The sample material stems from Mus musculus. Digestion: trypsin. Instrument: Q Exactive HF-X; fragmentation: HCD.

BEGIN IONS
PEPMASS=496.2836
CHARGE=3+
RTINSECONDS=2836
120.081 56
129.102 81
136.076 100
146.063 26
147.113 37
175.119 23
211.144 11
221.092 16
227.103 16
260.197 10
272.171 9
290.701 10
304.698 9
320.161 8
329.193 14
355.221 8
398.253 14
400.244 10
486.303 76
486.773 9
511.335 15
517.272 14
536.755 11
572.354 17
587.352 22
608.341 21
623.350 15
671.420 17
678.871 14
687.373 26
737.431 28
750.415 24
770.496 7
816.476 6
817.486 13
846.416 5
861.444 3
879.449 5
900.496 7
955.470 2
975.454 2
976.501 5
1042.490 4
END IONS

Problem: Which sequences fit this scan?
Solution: LQRLPEYTPRTL [99%]

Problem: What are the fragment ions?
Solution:
ion	m/z
imm(Y)	136.076
int. LP	211.144
int. PE	227.103
b5++	304.698
b3	398.253
y4	486.303
b4	511.335
y5	587.352
y10++	623.350
y11-NH3++	678.871
y11++	687.373
b6	737.431
y6	750.415
y7-H2O	861.444
y7	879.449
b7	900.496
y8	976.501

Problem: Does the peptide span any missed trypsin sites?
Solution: 2 (after R3 and R10).